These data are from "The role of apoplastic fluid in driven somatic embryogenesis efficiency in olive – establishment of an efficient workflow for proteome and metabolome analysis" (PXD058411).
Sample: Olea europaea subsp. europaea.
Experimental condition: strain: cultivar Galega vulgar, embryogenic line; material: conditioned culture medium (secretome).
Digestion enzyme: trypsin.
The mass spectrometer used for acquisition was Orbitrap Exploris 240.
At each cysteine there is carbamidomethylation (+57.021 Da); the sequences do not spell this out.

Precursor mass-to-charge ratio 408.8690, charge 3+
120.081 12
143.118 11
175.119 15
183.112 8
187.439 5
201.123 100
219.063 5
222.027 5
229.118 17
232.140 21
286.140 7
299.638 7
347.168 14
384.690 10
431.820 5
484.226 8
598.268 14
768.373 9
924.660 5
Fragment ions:
175.119,y1
232.140,y2
347.168,y3
484.226,y4
598.268,y5
299.638,y5++
768.373,y7
384.690,y7++
229.118,b2
201.123,a2
286.140,DLG internal
Peptide call: DLDLGINHN[+0.9840]GR (confidence 99%)
Modifications: deamidation on N9
Chemical formula: C50H81N17O19
Theoretical neutral mass: 1223.5895 Da
Precursor error: -3.5 ppm
Backbone bonds with an ion: 7 of 10
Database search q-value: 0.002
Protein: Berberine bridge enzyme-like 8 (OLEA9_A058278, A0A8S0TRU7)
Protein positions: 474-484
Species: Olea europaea
Observed mass: 1223.585 Da
Stretches of unproven order: D1-L2, D3-L4, G5-I6